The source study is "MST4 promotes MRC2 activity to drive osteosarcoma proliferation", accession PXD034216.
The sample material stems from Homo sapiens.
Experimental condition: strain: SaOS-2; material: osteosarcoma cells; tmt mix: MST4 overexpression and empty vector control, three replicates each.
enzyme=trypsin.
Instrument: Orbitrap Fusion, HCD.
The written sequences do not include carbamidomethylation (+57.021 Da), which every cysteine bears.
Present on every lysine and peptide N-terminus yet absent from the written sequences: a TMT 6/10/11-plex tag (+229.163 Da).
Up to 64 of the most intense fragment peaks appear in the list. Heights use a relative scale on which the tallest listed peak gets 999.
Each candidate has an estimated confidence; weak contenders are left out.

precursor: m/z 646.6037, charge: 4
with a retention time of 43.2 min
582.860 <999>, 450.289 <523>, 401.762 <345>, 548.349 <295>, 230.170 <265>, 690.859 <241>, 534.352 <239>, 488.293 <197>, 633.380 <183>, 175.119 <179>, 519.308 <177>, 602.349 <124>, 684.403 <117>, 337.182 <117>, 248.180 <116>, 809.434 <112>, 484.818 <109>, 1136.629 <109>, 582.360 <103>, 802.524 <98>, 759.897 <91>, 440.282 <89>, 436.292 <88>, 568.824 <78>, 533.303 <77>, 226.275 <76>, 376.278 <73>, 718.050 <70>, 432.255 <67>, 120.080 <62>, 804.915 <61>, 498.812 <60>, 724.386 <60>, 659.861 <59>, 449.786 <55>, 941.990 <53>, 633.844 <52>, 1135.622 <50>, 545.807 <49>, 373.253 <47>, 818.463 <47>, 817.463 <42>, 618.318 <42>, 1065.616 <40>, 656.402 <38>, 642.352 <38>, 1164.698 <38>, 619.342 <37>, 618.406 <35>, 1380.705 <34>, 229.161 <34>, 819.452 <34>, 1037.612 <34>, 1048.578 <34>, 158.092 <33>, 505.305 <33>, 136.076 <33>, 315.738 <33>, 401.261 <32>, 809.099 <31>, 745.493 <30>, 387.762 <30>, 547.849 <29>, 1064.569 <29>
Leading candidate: ARPFPD[-18.0106]GLAEDIDKGEVSAR
Chance of being right: 85%
Runners-up: other, 15%
Modifications: dehydration on D6
Formula: C108[13C]8H185N29[15N]2O35
Intensity explained: 34%
Protein match: Elongation factor 2 (EEF2, P13639)
Organism: Homo sapiens
Measured neutral mass: 2582.386 Da
Order not fixed by the main ion series: A1-R2, P3-F4, P5-L8, G15-E16, V17-A19
What each peak is:
y1: 175.119
y4: 432.255
y6: 618.318
y7++: 488.293
y8++: 545.807
y9++: 602.349
y10++: 659.861
y11++: 724.386
y12++: 759.897
y16++: 941.990
b2++: 229.161
b8: 1065.616
b8++: 533.303
b9: 1136.629
b9++: 568.824
b11: 1380.705
b11++: 690.859
b13++: 804.915
b16+++: 718.050
y1-NH3: 158.092
b2-NH3: 440.282
b4-NH3: 684.403
b8-NH3: 1048.578
a8: 1037.612
precursor-NH3++++: 642.352
F immonium: 120.080
whole tag: 230.170